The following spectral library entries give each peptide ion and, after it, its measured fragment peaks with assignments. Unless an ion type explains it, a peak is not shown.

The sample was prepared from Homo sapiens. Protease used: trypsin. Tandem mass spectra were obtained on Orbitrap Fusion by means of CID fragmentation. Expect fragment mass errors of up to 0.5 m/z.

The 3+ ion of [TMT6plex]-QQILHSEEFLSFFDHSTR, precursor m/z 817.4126
425.1=7%[b5 2+] 500.1=29%[y4] 597.8=69%[b8 2+]
599.3=9%[b3] 671.3=100%[b9 2+] 712.4=18%[b4]
727.9=27%[b10 2+] 758.3=10%[y12 2+] 762.2=47%[y6]
771.7=15%[b11 2+] 801.3=21%[y13 2+] 811.3=11%[precursor-H2O 3+]
909.3=15%[y7] 910.3=7%[y7 13C] 976.1=49%[b14 2+]
996.4=56%[y8] 997.3=16%[y8 13C] 1109.5=26%[y9]
1129.7=8%[b17-H2O 2+] 1256.5=10%[y10] 1601.5=10%[y13]
Est. probability: 0.99

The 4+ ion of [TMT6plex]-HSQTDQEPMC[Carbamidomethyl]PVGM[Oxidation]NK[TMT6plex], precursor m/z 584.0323
319.3=9%[y3 2+] 347.6=32%[y4 2+] 376.2=16%[y1]
445.7=33%[y6 2+] 472.4=8%[y2-H2O] 473.3=10%[y2-NH3]
490.3=24%[y2] 525.8=9%[y7 2+] 528.3=16%[b7 2+]
637.3=10%[y3] 642.3=26%[b9 2+] 694.4=37%[y4]
695.4=9%[y4 13C] 722.4=100%[b10 2+] 770.4=6%[a5]
798.2=6%[b5] 820.4=83%[b12 2+] 848.8=15%[b13 2+]
Est. probability: 0.99

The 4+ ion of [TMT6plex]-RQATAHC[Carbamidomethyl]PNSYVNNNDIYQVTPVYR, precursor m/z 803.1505
513.4=6%[y8 2+] 534.3=24%[y4] 535.3=10%[y4 13C]
635.3=30%[y5] 636.3=12%[y5 13C] 691.6=26%[b16 3+]
729.4=53%[a5 or b17 3+] 734.4=13%[y6] 735.4=7%[y6 13C]
783.8=39%[b18 3+] 859.6=100%[b20 3+] 862.4=11%[y7]
863.4=7%[y7 13C] 887.1=11%[b21-H2O 3+ or b21-NH3 3+] 893.2=68%[b21 3+]
894.5=2%[b6] 1025.5=14%[y8] 1026.5=10%[y8 13C]
1093.3=17%[b17 2+] 1174.8=4%[b18 2+] 1238.8=2%[b19 2+]
Est. probability: 0.99

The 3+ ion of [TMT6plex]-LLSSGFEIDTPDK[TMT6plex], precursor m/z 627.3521
294.6=8%[y3 2+] 376.3=6%[y1] 456.3=3%[b2]
459.3=3%[y6 2+] 538.8=17%[b8 2+] 588.3=29%[y3]
589.2=4%[y3 13C] 612.4=3%[b4-H2O] 621.4=100%[precursor-H2O 3+]
647.0=77%[b10 2+] 689.3=7%[y4] 804.4=4%[y5]
805.3=2%[y5 13C] 834.4=3%[b6] 963.5=4%[b7]
1076.6=2%[b8] 1292.5=4%[b10]
Est. probability: 0.99